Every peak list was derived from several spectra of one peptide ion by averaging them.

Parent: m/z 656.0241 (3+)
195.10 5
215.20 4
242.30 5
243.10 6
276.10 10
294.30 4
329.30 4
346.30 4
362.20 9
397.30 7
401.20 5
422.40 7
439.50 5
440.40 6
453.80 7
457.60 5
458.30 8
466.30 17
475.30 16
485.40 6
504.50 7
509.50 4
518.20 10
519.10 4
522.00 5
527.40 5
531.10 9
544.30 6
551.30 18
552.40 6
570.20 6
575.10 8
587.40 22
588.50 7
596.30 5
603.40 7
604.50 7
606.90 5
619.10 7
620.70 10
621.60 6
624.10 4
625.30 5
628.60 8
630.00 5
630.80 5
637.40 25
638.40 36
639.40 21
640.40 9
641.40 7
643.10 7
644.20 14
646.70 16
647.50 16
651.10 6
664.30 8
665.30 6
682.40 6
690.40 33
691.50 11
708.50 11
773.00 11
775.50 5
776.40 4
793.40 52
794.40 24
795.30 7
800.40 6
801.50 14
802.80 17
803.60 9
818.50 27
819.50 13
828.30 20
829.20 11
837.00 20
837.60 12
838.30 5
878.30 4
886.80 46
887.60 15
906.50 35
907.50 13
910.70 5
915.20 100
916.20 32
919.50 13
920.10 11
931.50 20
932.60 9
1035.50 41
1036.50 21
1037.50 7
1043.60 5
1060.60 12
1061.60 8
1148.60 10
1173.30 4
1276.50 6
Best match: HGLIPLVNSMDVPGIFTR (confidence 0.90)
Modifications: none
Fragment assignments: 195.10 b2+, 276.10 y2+, 466.30 b9++, 518.20 b5+ or y9++, 690.40 y6+, 691.50 y6+ isotope, 837.00 b16-H2O++, 886.80 y16++, 915.20 y17++, 931.50 b9+, 932.60 b9+ isotope, 1035.50 y9+, 1036.50 y9+ isotope, 1276.50 b12+

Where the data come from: Derived from Rattus norvegicus. Dissociation method: CID. MS2 resolution: low (0.5 m/z tolerance).